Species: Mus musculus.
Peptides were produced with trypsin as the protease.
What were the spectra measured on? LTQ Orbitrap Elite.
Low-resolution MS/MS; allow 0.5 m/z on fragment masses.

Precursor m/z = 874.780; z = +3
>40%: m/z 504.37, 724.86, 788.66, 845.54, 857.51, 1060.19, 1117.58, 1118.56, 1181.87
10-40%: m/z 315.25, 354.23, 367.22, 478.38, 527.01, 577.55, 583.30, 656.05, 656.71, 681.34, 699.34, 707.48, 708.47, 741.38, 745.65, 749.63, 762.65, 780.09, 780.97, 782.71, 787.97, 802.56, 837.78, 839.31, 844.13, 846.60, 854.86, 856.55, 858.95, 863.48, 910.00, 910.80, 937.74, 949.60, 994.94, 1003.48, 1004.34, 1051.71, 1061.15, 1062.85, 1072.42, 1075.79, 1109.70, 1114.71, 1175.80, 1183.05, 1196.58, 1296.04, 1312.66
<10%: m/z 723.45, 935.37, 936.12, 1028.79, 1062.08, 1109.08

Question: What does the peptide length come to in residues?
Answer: Number of residues: 21.

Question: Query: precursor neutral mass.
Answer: 2621.318 Da, calculated as (m/z − 1.00728) × 3.

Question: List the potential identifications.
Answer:
- FIKDNWEELHNRYQGGFLISR (0.99)

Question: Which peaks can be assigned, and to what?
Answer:
- y10, 1196.58
- y11++, 656.05
- y12++, 724.86
- y13++, 780.97
- y14++, 845.54
- y15++, 910.00
- y16++, 1003.48
- y17++, 1060.19
- y18++, 1117.58
- y18+++, 745.65
- y19++, 1181.87
- b4, 504.37
- b10, 1312.66
- b10++, 656.71
- b14++, 937.74

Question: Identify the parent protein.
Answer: Puromycin-sensitive aminopeptidase (Npepps, Q11011), residues 831 to 851.

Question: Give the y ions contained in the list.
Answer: y10, y11, y12, y13, y14, y15, y16, y17, y18 and y19.

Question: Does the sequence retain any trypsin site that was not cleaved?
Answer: 2; cleavage was missed after K3 and R12.

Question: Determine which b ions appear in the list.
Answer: b4, b10 and b14.